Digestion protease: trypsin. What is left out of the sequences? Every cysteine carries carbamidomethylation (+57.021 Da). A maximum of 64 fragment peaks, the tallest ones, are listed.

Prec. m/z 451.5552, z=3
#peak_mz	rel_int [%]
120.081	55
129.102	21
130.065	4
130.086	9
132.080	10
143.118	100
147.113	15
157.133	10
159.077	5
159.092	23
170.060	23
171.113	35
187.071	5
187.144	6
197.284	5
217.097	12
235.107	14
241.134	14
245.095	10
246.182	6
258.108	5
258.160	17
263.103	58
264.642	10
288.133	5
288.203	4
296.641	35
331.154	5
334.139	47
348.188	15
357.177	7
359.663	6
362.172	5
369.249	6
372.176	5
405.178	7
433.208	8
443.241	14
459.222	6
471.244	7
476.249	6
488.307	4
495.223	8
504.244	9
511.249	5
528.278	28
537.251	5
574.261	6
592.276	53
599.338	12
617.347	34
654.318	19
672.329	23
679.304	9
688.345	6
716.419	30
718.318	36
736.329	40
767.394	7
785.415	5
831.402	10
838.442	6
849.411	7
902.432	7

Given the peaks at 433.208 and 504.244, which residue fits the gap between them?
A difference of 71.036 is observed; it matches alanine (A), residue mass 71.037.

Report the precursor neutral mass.
1351.644 Da, i.e. (m/z − 1.00728) × 3.

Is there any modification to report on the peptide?
Yes, it carries oxidation on M10.

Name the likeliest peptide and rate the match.
AVFDALGSPM(ox)SNK
ID confidence: 99%
Close rivals: none

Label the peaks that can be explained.
120.081 is immonium F, 129.102 is y1-H2O, 130.086 is y1-NH3, 143.118 is a2, 147.113 is y1, 159.077 is int. DA-CO, 171.113 is b2, 187.071 is int. DA, 235.107 is int. FD-CO, 245.095 is int. PM(ox), 263.103 is int. FD, 264.642 is y5-CH4SO++, 296.641 is y5++, 331.154 is y6-H2O++, 334.139 is int. FDA, 348.188 is y3, 357.177 is int. DALG, 359.663 is y7-H2O++, 362.172 is int. VFD, 433.208 is b4, 476.249 is a5, 495.223 is y4, 504.244 is b5, 528.278 is y5-CH4SO, 574.261 is y5-H2O, 592.276 is y5, 672.329 is y7-CH4SO, 679.304 is y6, 718.318 is y7-H2O, 736.329 is y7, 785.415 is y8-CH4SO, 831.402 is y8-H2O, 849.411 is y8, 902.432 is y9-H2O

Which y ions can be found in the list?
y1, y3, y4, y5, y6, y7 and y8.

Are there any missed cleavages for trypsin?
Missed cleavages: none.

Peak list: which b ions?
b2, b4 and b5.

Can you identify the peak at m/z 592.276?
The peak at m/z 592.276 is the ion y5, which here means the last 5 residues (PMSNK), charge 1+.